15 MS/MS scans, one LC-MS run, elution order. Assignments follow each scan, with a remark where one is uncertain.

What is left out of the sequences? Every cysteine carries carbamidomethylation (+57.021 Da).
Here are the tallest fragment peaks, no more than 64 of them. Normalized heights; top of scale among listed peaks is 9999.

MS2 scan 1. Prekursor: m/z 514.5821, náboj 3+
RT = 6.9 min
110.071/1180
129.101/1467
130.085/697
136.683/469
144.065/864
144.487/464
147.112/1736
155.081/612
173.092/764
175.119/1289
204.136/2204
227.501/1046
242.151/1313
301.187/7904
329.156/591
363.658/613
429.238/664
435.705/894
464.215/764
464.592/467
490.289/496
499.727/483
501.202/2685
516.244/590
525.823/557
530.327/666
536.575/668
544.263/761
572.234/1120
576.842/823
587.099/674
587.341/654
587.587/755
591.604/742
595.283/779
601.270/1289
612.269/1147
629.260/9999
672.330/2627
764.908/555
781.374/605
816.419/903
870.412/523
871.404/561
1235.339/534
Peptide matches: none found
Neutral mass: 1540.724 Da

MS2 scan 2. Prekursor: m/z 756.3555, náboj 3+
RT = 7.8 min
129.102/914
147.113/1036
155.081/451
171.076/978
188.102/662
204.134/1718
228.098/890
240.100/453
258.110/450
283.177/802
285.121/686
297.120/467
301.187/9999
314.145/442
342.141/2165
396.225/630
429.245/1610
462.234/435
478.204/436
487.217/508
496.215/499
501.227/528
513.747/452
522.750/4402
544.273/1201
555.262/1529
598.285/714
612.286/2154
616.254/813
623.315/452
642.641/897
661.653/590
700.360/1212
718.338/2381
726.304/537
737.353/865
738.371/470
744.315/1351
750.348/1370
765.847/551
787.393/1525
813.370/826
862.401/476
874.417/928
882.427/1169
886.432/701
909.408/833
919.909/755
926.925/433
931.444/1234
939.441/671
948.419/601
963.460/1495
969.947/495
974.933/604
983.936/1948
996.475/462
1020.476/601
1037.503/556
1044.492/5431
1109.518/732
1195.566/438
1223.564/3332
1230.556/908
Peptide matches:
1) GGP[Oxidation]GGPGP[Oxidation]KGDKGEP[Oxidation]GSSGVDGAPGK | 60%
2) GGP[Oxidation]GGP[Oxidation]GPKGDKGEP[Oxidation]GSSGVDGAPGK | 10%
3) something else | 30%
These differ only in where the modification sits.
Neutral mass: 2266.045 Da
Peak identities for the first candidate: y3 = 301.187; y12 = 1044.492; y12 2+ = 522.750; b14 = 1223.564; y24 3+ = 718.338; b5 = 342.141; b14 2+ = 612.286; b23 2+ = 983.936; y2 = 204.134; y5 = 429.245; y9 = 787.393; y21 2+ = 963.460; precursor-H2O 3+ = 750.348; y11 = 931.444; y8 = 700.360; y6 = 544.273; y1 = 147.113; int GP[Oxidation] = 171.076; y10 = 874.417; y1-H2O = 129.102; y14 = 1230.556; b3 = 228.098; b9 = 737.353; b11 = 909.408; y3-H2O = 283.177; b21 2+ = 919.909; y19 2+ = 886.432; b4 = 285.121; int PGP[Oxidation]K = 396.225; b23-H2O 2+ = 974.933; b22 2+ = 948.419; y23 2+ = 1020.476; b12 = 1037.503; y17 2+ = 765.847; int P[Oxidation]GSSGV = 501.227; b7 = 496.215; b20 2+ = 862.401; int P[Oxidation]GS-H2O = 240.100; y12-H2O 2+ = 513.747; int GP = 155.081; int P[Oxidation]GS = 258.110; a5 = 314.145; a14 = 1195.566; b7-H2O = 478.204

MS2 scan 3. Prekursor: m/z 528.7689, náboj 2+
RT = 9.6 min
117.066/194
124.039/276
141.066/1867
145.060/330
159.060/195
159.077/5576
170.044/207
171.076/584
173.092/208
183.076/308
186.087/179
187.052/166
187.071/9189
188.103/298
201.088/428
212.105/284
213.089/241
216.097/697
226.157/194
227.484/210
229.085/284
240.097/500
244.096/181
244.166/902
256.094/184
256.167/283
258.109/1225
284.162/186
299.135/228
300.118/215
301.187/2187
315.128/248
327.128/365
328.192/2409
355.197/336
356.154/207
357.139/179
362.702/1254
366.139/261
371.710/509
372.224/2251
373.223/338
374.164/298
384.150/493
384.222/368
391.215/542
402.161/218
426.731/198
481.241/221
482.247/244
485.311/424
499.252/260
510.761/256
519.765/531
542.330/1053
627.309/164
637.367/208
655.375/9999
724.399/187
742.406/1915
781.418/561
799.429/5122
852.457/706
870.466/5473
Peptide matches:
1) GEAGSP[Oxidation]GIAGPK | 90%
Mods: oxidation on P6 | Taxon: Bos taurus | Neutral mass: 1055.523 Da
Peak identities: y7 = 655.375; b2 = 187.071; a2 = 159.077; y10 = 870.466; y9 = 799.429; y7 2+ = 328.192; y4 = 372.224; y3 = 301.187; y8 = 742.406; y8-H2O 2+ = 362.702; b3 = 258.109; y6 = 542.330; y2 = 244.166; y10-H2O = 852.457; int AGS = 216.097; int P[Oxidation]G = 171.076; y9-H2O = 781.418; y9-H2O 2+ = 391.215; precursor-H2O 2+ = 519.765; y8 2+ = 371.710; b3-H2O = 240.097; b5-H2O = 384.150; int EA = 201.088; y5 = 485.311; y4-NH3 = 355.197; int GS = 145.060; int EA-H2O = 183.076; a5 = 374.164; b4 = 315.128; b5 = 402.161; int EA-CO = 173.092; y10-H2O 2+ = 426.731; int GS-CO = 117.066; y2-H2O = 226.157; y8-H2O = 724.399; y3-NH3 = 284.162

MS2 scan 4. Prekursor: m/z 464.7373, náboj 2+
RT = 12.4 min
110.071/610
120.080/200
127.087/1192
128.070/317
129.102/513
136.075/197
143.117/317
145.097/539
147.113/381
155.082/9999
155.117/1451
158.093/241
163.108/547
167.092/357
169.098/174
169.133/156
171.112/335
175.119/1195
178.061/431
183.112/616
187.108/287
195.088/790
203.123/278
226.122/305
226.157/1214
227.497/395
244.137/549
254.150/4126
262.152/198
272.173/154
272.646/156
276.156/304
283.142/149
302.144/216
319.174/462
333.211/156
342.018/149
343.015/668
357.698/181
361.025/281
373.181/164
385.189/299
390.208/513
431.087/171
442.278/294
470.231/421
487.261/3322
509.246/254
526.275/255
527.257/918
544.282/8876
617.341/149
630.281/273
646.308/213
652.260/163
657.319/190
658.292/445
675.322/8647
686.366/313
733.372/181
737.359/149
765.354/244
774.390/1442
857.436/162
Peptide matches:
1) [Delta:H(2)C(2)]-AGVMGPAGSR | 85%
2) something else | 15%
Mods: an acetaldehyde adduct on the N-terminus | Taxon: Bos taurus | Neutral mass: 927.460 Da
Peak identities: b2 = 155.082; y6 = 544.282; y7 = 675.322; b3 = 254.150; y5 = 487.261; y8 = 774.390; a3 = 226.157; y1 = 175.119; a2 = 127.087; y6-NH3 = 527.257; y5 2+ = 244.137; y4 = 390.208; y3 = 319.174; y7-NH3 = 658.292; y5-NH3 = 470.231; b4 = 385.189; y6-H2O = 526.275; y1-NH3 = 158.093; y3-NH3 = 302.144; y2 = 262.152; y7-H2O = 657.319; int PA = 169.098; y4-NH3 = 373.181; y6 2+ = 272.646; int GPAG = 283.142

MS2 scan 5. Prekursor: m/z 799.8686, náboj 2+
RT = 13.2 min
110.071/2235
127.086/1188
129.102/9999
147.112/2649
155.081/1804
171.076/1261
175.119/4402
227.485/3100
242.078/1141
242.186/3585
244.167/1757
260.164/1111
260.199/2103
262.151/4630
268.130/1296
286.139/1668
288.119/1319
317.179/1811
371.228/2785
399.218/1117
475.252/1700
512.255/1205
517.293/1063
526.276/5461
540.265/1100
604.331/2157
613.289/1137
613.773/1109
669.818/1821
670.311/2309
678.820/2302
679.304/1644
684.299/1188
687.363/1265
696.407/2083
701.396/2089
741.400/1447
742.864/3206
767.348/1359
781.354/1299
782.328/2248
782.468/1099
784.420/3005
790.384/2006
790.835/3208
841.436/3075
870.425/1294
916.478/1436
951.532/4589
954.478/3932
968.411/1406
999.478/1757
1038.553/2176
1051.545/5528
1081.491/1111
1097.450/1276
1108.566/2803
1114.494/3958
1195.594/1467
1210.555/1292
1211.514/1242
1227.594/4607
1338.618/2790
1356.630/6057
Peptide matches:
1) GSDGSSGPP[Oxidation]GPP[Oxidation]GSIGP[Oxidation]K | 75%
2) something else | 25%
Neutral mass: 1597.723 Da
Peak identities: y1-H2O = 129.102; y11 = 1051.545; y11 2+ = 526.276; y10 = 954.478; y9 = 841.436; y8 = 784.420; y12 = 1108.566; y1 = 147.112; y3 = 317.179; y13 = 1195.594; int GPP[Oxidation] = 268.130; y7 = 687.363; b3-H2O = 242.078; y2 = 260.164; y5 = 517.293

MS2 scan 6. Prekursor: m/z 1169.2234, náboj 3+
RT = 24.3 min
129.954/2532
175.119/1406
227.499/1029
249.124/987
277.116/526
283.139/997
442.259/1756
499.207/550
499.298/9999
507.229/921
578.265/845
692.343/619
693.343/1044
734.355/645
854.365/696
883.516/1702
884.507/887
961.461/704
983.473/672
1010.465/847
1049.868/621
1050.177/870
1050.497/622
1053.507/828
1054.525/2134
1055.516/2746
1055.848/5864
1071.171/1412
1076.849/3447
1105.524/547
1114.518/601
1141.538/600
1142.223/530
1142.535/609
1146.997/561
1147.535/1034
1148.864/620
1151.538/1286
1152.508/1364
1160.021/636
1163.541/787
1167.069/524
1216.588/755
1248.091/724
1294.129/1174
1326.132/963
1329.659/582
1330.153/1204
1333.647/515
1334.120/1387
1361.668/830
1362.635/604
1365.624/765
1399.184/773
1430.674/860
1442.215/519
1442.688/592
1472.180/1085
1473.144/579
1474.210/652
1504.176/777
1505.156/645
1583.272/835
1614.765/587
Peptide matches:
1) FEPGQSHAGVVQYSHNQM[Oxidation]QEHVDLRDPNIR via the M+1 peak | 55%
2) something else | 45%
Neutral mass: 3504.648 Da (M+1 peak)
Peak identities: y4 = 499.298; y28 3+ = 1076.849; y7 2+ = 442.259; y7 = 883.516; y1 = 175.119; y23-CH4SO 2+ isotope = 1330.153; y22-CH4SO 2+ = 1294.129; int PGQ = 283.139; a2 = 249.124; y22 2+ = 1326.132; int PGQSH = 507.229; b10 = 1010.465; int PGQSHA = 578.265; y23 2+ = 1361.668; y20 2+ = 1248.091; b8 = 854.365; y28 2+ = 1614.765; y23-CH4SO 2+ = 1329.659; b2 = 277.116

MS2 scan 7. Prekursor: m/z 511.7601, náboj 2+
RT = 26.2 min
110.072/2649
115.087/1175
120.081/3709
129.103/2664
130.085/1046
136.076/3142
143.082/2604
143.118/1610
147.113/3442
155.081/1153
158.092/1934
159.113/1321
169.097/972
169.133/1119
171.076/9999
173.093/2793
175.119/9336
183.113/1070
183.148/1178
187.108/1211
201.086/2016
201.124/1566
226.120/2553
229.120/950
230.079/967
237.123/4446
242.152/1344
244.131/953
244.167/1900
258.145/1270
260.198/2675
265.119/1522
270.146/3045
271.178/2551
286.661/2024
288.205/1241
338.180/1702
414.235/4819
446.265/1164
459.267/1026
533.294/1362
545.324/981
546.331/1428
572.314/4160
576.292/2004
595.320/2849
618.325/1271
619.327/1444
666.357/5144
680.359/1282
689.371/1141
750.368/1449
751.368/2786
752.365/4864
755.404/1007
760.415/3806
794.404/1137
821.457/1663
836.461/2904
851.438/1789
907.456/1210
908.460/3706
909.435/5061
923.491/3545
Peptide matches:
1) IN[Deamidated]NFSADIK | 99%
Mods: deamidation on N2 | Taxon: Bos taurus | Neutral mass: 1021.506 Da
Peak identities: y8 = 909.435; immonium F = 120.081; y1 = 147.113; y2 = 260.198; y1-H2O = 129.103; a2 = 201.124; y5 = 533.294; y6 = 680.359; y5-H2O 2+ = 258.145; y4 = 446.265; y7 = 794.404; y1-NH3 = 130.085; b2 = 229.120

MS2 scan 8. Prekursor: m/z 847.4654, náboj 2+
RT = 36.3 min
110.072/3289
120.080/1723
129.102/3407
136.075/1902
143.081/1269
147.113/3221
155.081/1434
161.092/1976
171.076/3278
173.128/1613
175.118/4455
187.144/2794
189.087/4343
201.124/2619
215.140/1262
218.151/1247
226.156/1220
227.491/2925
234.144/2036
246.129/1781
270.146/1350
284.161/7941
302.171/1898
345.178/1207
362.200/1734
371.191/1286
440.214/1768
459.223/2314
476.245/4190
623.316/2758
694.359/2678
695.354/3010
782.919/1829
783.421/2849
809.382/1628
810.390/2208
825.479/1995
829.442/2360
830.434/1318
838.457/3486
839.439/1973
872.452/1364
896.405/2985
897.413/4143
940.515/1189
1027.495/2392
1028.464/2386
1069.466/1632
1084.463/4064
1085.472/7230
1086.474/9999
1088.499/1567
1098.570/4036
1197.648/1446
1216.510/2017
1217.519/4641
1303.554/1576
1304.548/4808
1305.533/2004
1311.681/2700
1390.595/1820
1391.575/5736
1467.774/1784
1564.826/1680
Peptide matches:
1) KPGVNVASDWTIHLR via the M+1 peak | 99%
Mods: none | Taxon: Bos taurus | Neutral mass: 1692.916 Da (M+1 peak)
Peak identities: y1 = 175.118; y9 = 1098.570; precursor-NH3 2+ = 838.457; immonium H = 110.072; y14 2+ isotope = 783.421; y11 = 1311.681; b13-H2O 2+ = 694.359; y6 = 825.479; y14 2+ = 782.919; y13 = 1467.774; y14 = 1564.826; y10 = 1197.648; b2 = 226.156; y7 = 940.515

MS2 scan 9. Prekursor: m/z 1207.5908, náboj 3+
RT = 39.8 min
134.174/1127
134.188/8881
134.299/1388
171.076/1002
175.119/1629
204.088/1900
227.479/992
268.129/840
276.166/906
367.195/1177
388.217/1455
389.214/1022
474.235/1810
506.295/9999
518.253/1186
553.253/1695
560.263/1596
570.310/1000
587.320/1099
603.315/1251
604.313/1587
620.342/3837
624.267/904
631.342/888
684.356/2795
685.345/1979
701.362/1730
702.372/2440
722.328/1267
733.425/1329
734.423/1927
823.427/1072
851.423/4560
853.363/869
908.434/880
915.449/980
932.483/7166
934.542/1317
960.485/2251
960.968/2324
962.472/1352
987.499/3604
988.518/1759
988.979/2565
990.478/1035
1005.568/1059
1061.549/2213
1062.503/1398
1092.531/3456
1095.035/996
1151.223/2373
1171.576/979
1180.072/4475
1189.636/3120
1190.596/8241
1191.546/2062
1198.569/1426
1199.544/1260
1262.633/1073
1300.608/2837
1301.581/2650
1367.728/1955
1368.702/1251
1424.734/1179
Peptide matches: unknown
Neutral mass: 3619.751 Da

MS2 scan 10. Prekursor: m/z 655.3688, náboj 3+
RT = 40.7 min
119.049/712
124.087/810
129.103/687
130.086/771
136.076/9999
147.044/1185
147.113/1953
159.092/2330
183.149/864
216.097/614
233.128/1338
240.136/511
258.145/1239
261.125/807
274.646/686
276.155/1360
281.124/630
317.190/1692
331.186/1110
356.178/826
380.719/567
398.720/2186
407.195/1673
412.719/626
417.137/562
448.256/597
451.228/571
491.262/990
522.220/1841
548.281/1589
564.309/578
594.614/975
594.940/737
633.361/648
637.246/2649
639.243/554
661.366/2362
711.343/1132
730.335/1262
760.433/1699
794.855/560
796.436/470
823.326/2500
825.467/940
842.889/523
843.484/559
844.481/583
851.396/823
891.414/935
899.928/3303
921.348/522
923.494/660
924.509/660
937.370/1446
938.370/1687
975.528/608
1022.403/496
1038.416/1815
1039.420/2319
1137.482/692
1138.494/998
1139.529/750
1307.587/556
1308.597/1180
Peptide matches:
1) MSHTILLVQPTKRPEGR via the M+1 peak | 40%
2) KYIHLPSPSAVLHIMEK via the M+1 peak | 5%
3) something else | 55%
More than one peptide fits the precursor and some of the fragments.
Neutral mass: 1963.085 Da (M+1 peak)
Peak identities for the first candidate: b7 2+ = 398.720; y7-H2O = 825.467; y8-NH3 = 923.494; b8 2+ = 448.256; y7 isotope = 844.481; y7 = 843.484; b7 = 796.436

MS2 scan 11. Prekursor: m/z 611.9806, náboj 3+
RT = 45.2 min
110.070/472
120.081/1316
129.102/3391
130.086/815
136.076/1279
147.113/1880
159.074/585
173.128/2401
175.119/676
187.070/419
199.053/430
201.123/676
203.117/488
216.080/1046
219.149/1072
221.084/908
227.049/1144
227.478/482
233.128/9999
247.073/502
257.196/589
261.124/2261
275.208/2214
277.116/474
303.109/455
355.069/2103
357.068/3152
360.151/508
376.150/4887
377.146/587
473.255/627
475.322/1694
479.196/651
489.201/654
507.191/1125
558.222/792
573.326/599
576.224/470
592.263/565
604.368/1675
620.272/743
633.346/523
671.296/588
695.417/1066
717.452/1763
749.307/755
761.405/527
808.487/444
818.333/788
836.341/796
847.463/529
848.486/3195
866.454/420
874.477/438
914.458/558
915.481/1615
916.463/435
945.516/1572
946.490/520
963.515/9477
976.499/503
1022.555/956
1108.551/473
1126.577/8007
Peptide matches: unidentified
Neutral mass: 1832.920 Da

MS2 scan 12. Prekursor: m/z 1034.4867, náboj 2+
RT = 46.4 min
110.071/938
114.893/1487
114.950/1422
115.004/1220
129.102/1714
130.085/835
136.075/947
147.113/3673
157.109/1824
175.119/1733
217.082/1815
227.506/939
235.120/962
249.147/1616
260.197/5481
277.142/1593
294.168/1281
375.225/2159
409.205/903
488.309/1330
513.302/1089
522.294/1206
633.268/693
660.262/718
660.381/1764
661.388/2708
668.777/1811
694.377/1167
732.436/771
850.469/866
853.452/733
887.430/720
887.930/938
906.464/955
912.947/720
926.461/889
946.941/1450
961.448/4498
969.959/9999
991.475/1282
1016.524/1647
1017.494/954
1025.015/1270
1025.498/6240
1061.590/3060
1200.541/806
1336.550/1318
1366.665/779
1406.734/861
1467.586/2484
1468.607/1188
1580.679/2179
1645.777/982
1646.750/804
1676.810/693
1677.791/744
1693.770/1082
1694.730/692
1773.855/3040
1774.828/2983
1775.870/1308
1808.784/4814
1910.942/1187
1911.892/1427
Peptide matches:
1) SEM[Oxidation]EAQNQE[Dehydrated]YKMLLDIK | 40%
2) something else | 60%
Neutral mass: 2066.959 Da
Peak identities: precursor-H2O 2+ = 1025.498; y2 = 260.197; b15 = 1808.784; b16 2+ = 961.448; y1 = 147.113; b12 = 1467.586; b13 = 1580.679; y3 = 375.225; b2 = 217.082; b11 2+ = 668.777; y1-H2O = 129.102; y4 = 488.309; b11 = 1336.550; b14 = 1693.770; immonium Y = 136.075; y15 2+ = 926.461; y1-NH3 = 130.085; y6 = 732.436; b11-NH3 2+ = 660.262

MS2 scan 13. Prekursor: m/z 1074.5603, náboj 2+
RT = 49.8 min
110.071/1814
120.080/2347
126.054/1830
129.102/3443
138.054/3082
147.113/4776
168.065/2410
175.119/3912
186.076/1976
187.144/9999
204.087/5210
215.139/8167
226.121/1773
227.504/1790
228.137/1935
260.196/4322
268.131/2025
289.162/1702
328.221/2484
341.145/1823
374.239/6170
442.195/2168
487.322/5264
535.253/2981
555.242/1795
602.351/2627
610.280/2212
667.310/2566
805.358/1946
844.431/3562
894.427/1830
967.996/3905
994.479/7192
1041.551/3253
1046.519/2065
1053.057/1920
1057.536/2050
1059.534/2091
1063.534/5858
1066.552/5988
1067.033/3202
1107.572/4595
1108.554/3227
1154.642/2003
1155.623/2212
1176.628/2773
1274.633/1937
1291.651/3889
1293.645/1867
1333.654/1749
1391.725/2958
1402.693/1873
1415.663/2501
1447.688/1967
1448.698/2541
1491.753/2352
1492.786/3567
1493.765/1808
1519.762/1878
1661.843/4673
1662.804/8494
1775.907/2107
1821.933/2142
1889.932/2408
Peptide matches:
1) TILSNQTVDIPENVDINLK, carrying a sodium ion in place of a proton (+21.982 Da) at an undetermined site | 90%
Neutral mass: 2147.106 Da
Peak identities: a2 = 187.144; b2 = 215.139; b9 = 994.479; y3 = 374.239; y4 = 487.322; y1 = 147.113; b10 = 1107.572; y2 = 260.196; y11 = 1291.651; y1-H2O = 129.102; y9 = 1041.551; y5 = 602.351; b13 isotope = 1448.698; b3 = 328.221; y13 = 1491.753; y10 = 1154.642; b13 = 1447.688; y11-NH3 = 1274.633; int PEN = 341.145; int PENVD = 555.242; b12 = 1333.654

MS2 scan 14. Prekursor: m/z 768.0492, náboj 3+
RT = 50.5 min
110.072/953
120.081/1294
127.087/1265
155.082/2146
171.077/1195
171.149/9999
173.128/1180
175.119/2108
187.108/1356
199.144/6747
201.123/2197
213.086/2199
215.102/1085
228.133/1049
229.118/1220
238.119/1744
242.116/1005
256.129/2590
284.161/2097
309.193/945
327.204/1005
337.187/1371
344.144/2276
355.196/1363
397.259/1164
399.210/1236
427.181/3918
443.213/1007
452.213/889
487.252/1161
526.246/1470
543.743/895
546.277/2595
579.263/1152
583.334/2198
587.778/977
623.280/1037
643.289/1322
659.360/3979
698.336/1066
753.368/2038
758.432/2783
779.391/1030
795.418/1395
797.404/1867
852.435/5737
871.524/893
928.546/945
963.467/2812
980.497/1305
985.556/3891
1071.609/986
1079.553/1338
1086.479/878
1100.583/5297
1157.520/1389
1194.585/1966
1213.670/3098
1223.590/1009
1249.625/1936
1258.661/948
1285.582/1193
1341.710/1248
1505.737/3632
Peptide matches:
1) GPKVDIDAPDVDVQGPDWHLK via the M+1 peak | 90%
Mods: none | Taxon: Bos taurus | Neutral mass: 2301.126 Da (M+1 peak)
Peak identities: y7 = 852.435; int PDVD = 427.181; y13 = 1505.737; y8-NH3 = 963.467; int DID = 344.144; y4 = 583.334; b2 = 155.082; y13 2+ = 753.368; y10 = 1194.585; y6 = 795.418; y9 = 1079.553; y8 = 980.497; a2 = 127.087; y3 = 397.259; b8-NH3 = 779.391; int VDID = 443.213; immonium H = 110.072

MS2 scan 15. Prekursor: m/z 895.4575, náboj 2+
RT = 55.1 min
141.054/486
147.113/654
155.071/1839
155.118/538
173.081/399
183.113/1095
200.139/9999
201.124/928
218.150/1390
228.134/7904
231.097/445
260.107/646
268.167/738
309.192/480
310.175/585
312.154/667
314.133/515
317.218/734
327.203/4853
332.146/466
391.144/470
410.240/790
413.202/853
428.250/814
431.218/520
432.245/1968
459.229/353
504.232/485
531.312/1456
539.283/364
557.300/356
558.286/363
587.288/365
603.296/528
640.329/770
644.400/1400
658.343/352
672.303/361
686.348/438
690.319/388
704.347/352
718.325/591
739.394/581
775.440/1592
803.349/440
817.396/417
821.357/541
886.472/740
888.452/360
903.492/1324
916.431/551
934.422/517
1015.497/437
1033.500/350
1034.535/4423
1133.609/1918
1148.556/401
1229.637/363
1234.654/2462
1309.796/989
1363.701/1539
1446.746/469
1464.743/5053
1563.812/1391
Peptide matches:
1) NLVTETVM[Oxidation]Q[Ammonia-loss]MLVDVAK | 75%
2) something else | 25%
Neutral mass: 1788.900 Da
Peak identities: a2 = 200.139; b2 = 228.134; b3 = 327.203; y4 = 432.245; y7 = 775.440; y5 = 531.312; y6 = 644.400; y2 = 218.150; y2-NH3 = 201.124; b4 = 428.250; b4-H2O = 410.240; b6-H2O = 640.329; y8 = 886.472; y3 = 317.218; y1 = 147.113; b3-NH3 = 310.175; b7-H2O = 739.394; int TET-H2O = 314.133; b3-H2O = 309.192; int TET = 332.146; int TE = 231.097; y9-H2O = 1015.497; b5-H2O = 539.283; b5 = 557.300; int MLVD = 459.229; b6 = 658.343; y9 = 1033.500

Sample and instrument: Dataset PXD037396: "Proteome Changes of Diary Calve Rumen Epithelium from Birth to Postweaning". The sample was taken from Bos taurus. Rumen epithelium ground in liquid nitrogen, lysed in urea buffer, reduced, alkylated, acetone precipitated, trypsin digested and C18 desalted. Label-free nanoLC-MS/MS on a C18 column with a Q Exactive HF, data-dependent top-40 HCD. Peptides were produced with trypsin as the protease. Mass spectrometer Q Exactive HF, fragmentation HCD.